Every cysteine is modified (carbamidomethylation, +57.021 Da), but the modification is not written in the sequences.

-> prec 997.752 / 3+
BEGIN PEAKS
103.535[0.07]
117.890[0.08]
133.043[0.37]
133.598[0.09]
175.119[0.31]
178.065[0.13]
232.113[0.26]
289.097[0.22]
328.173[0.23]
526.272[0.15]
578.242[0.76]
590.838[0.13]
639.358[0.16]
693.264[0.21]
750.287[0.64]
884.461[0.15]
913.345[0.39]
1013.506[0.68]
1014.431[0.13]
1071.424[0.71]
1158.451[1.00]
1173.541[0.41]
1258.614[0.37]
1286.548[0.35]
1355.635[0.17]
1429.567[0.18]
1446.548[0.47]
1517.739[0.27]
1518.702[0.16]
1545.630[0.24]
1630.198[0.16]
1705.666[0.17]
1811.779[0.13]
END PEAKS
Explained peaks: 175.119 -> y1; 578.242 -> y4; 693.264 -> y5; 750.287 -> y6; 913.345 -> y7; 1071.424 -> y9; 1158.451 -> y10; 1446.548 -> y12; 1545.630 -> y13; 1705.666 -> y14; 328.173 -> b3; 526.272 -> b5; 639.358 -> b6; 884.461 -> b9; 1013.506 -> b10; 1173.541 -> b11; 289.097 -> internal-CQ; 133.043 -> imm C(cam)
Call: NGRPTLSGTECLCVCQSGTYGDNCER, almost certain
Modified residues: only the fixed ones; Elemental formula: C116H187N39O46S4; Matched intensity: 73%; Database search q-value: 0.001; Protein match: Complement component C6 (C6, A0A6J2DYP0); Species: Zalophus californianus; Order taken from the database: N1-R3, P4-T5, S7-T9, C15-Q16, G18-T19, N23-E25

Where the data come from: The biological source of the sample is Zalophus californianus. Sample details: material: plasma, undepleted. Cleaved with trypsin. Source instrument: Orbitrap Fusion Lumos.